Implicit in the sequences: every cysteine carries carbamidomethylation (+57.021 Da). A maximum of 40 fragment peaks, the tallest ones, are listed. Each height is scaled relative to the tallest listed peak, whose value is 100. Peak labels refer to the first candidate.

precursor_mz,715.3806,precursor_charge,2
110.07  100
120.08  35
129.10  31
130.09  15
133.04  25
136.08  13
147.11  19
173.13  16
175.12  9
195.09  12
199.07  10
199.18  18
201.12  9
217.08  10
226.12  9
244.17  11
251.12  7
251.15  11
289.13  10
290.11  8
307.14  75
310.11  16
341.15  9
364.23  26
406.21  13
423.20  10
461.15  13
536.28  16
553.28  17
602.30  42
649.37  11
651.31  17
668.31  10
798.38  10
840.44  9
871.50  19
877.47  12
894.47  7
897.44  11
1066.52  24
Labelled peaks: 110.07 is imm H; 307.14 is y2; 602.30 is y10^2; 120.08 is imm F; 129.10 is y1-18; 364.23 is b3; 133.04 is imm C(cam); 1066.52 is y9; 147.11 is y1; 199.18 is a2; 553.28 is y4; 536.28 is b5; 310.11 is internal HGD; 130.09 is y1-17; 406.21 is y3; 877.47 is b8; 195.09 is internal HG; 251.15 is internal LH; 649.37 is b6; 668.31 is y5; 423.20 is internal LHGD; 289.13 is y2-18; 290.11 is y2-17; 894.47 is y7
What it could be:
1. ILHGDLIDFVCK	99%
Formula: C65H104N16O18S
Monoisotopic mass: 1428.7435 Da
Precursor mass error: +2.2 ppm
Explained intensity: 75%
Bond coverage: 9 of 11
Source protein: Coagulation factor XIII B chain (F13b, Q07968)
Location: 477-488
Precursor neutral mass: 1428.747 Da
Stretches of unproven order: G4-D5

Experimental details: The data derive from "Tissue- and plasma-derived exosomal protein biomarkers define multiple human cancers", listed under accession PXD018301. The study covers Homo sapiens and Mus musculus. The study profiles the proteome of exosomes and exomeres from cancer cell lines, tissue explants, plasma and other bodily fluids to find pan-exosome markers and cancer-specific exosomal protein biomarkers. Proteins were proteolysed with trypsin. Fragmentation type: HCD.